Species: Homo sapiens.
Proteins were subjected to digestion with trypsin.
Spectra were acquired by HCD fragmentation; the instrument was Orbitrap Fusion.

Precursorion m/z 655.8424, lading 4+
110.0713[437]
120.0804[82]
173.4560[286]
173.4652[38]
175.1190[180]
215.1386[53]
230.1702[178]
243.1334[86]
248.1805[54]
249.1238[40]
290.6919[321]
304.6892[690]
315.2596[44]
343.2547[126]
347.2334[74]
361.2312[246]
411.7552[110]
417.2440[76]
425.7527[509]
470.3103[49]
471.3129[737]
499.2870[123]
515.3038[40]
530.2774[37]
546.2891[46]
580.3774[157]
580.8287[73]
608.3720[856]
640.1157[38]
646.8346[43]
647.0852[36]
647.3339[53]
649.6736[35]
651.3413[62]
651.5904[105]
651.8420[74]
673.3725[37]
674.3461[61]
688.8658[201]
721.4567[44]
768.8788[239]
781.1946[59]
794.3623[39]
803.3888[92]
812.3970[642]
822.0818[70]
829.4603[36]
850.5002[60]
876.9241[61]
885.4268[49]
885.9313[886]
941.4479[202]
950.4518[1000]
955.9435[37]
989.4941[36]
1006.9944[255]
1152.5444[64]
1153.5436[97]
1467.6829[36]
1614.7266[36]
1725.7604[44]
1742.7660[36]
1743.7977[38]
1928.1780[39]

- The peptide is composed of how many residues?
  Residue count: 17.

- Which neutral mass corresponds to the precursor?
  Neutral mass = 4 × (m/z − 1.00728) = 2619.340 Da.

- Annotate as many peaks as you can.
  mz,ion
175.12,y1 +R
417.24,y3 +IE
546.29,y4 +E
674.35,y5 +Q
803.39,y6 +E
580.83,y7^2 +K(tmt)
688.87,y9^2 +SE
768.88,y10^2 +C(cam)
812.40,y11^2 +S
885.93,y12^2 +F
950.45,y13^2 +E
1006.99,y14^2 +L
343.25,b1 +(tmt)-I
471.31,b2 +Q
608.37,b3 +H
304.69,b3^2
721.46,b4 +L
361.23,b4^2
850.50,b5 +E
425.75,b5^2
499.29,b6^2 +F
649.67,b12^3
876.92,y12-18^2
941.45,y13-18^2
315.26,a1
580.38,a3
651.34,prec-18^4
651.59,prec-17^4
215.14,int LE-28
243.13,int LE
110.07,Imm-H
120.08,Imm-F
230.17,tag ion
651.84,prec-17^4 13C

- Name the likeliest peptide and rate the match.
  (tmt)-IQHLEFSC(cam)SEK(tmt)EQEIER
Confidence: 99%
Competing matches: -

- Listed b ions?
  b1, b2, b3, b4, b5, b6 and b12.

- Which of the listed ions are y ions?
  y1, y3, y4, y5, y6, y7, y9, y10, y11, y12, y13 and y14.